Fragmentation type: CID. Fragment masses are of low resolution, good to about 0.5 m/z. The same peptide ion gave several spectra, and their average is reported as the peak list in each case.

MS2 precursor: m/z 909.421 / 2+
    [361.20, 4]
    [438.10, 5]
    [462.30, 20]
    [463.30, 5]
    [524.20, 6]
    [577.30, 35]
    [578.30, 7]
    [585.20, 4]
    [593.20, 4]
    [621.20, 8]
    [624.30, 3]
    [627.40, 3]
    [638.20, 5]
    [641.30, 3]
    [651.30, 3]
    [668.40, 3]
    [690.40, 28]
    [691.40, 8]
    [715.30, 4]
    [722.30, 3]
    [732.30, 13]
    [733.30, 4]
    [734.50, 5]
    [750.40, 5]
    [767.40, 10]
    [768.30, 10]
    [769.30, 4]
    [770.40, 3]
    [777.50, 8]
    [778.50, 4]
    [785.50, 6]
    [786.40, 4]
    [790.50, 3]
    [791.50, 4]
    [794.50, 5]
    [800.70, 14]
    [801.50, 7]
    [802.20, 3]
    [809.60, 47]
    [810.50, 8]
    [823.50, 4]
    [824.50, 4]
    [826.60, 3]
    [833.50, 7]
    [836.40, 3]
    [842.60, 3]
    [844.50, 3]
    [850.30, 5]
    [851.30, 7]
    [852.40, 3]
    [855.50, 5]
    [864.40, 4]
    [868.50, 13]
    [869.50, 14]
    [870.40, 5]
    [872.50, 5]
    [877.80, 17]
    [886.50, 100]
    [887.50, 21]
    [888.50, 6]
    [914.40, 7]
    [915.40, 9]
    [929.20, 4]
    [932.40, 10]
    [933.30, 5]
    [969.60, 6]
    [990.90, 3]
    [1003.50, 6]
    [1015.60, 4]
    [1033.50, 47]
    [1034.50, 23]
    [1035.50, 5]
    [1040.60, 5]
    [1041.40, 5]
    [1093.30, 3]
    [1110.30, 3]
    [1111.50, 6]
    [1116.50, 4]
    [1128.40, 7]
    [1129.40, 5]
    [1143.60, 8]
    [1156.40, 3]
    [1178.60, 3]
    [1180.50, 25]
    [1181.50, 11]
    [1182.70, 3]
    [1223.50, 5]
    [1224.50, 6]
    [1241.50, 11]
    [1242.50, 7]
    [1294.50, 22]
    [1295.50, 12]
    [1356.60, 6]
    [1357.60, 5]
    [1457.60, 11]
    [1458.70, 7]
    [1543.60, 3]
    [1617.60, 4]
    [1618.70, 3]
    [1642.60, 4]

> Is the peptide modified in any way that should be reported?
Yes, it carries carbamidomethylation on C3 and oxidation on M7.

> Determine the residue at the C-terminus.
That is arginine (R).

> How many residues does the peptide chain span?
Length: 14 residues.

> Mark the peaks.
- y(3)+ +WTR, 462.30
- y(4)+ +D, 577.30
- y(5)+ +L, 690.40
- y(7)+ +PV, 886.50
- y(8)+ +M[+15.9949], 1033.50
- y(9)+ +F, 1180.50
- y(10)+ +N, 1294.50
- y(11)+ +Y, 1457.60
- y(12)++ +C[+57.0215], 809.60
- b(3)+ +TVC[+57.0215], 361.20
- b(4)+ +Y, 524.20
- b(5)+ +N, 638.20
- b(7)+ +FM[+15.9949], 932.40
- b(9)+ +PV, 1128.40
- b(10)+ +L, 1241.50
- b(11)+ +D, 1356.60
- y(7)-H2O+, 868.50
- y(7)-NH3+, 869.50
- y(8)-H2O+, 1015.60
- b(5)-NH3+, 621.20
- b(6)-H2O+, 767.40
- b(7)-H2O+, 914.40
- b(7)-NH3+, 915.40
- b(9)-NH3+, 1111.50
- b(10)-H2O+, 1223.50
- b(10)-NH3+, 1224.50
- y(3)+ isotope, 463.30
- y(4)+ isotope, 578.30
- y(5)+ isotope, 691.40
- y(7)-NH3+ isotope, 870.40
- y(7)+ isotope, 887.50
- b(7)+ isotope, 933.30
- y(8)+ isotope, 1034.50
- b(9)+ isotope, 1129.40
- y(9)+ isotope, 1181.50
- b(10)+ isotope, 1242.50
- y(10)+ isotope, 1295.50
- b(11)+ isotope, 1357.60
- y(11)+ isotope, 1458.70

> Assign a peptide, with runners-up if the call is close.
TVC[+57.0215]YNFM[+15.9949]PVLDWTR (99%)

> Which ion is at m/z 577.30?
You are looking at y(4)+ at m/z 577.30, which corresponds to the last 4 residues (DWTR), charge 1+.

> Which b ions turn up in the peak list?
b3, b4, b5, b7, b9, b10 and b11.

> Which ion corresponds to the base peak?
m/z 886.50 is y(7)+: the last 7 residues (PVLDWTR), charge 1+.

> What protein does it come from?
Mannonate dehydratase (uxuA, P24215), residues 99 to 112.